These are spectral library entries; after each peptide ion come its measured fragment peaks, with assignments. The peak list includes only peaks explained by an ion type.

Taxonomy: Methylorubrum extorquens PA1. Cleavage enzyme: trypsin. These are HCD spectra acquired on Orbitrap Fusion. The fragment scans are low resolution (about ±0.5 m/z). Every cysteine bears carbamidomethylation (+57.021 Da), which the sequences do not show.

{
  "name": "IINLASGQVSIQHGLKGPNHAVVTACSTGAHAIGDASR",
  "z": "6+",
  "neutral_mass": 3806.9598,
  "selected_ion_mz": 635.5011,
  "peakList": [[199.2,100,"a2"],[227.2,34,"b2"],[333.2,54,"y3"],[341.2,49,"b3"],[505.3,27,"y5"],[572.0,60,"y12^2+"],[612.3,23,"b6"],[618.3,54,"y6"],[651.9,45,"y13^2+"],[687.5,49,"y14^2+"],[689.4,29,"y7"],[737.8,22,"y15^2+"],[787.6,31,"y16^2+"],[816.5,18,"y25^3+"],[862.2,20,"y26^3+"],[1055.5,22,"y11"],[1075.5,20,"y22^2+"]]
}
Conf.: 99%